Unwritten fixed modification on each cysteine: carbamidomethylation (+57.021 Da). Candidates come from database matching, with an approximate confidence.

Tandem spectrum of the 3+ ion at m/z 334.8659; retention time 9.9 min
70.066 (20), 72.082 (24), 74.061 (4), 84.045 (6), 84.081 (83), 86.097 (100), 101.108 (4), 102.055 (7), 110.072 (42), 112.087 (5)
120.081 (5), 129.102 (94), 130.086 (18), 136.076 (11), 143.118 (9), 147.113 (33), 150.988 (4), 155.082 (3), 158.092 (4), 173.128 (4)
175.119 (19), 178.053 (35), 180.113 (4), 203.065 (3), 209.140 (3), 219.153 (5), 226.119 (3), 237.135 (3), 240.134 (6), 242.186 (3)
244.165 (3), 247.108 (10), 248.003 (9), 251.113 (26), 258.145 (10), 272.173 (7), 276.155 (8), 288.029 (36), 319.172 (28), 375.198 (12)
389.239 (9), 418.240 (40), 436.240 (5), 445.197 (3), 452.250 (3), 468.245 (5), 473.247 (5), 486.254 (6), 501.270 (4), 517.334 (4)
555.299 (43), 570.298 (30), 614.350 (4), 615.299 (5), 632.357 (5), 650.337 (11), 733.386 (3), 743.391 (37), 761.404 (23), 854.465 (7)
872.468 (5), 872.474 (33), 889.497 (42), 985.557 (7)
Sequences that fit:
- LKEDKLEK (50%)
- IKEDKLEK (50%)
Leucine and isoleucine cannot be told apart here.
Measured neutral mass: 1001.576 Da
Identified fragments (best match): 74.06 = y_1^2; 84.05 = E-18 immonium; 84.08 = K-17 immonium; 86.10 = L/I immonium; 101.11 = K immonium; 102.06 = E immonium; 129.10 = y_1-18; 130.09 = y_1-17; 147.11 = y_1; 242.19 = b_2; 258.15 = y_2-18; 276.16 = y_2; 389.24 = y_3; 468.25 = b_4-18; 486.25 = b_4; 517.33 = y_4; 614.35 = b_5; 632.36 = y_5; 743.39 = y_6-18; 761.40 = y_6; 872.47 = y_7-17; 889.50 = y_7

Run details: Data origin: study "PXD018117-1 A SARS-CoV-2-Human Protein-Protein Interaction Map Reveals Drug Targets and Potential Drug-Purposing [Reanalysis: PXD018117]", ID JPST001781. The proteins underwent trypsin digestion. For these measurements the instrument was Q Exactive Plus.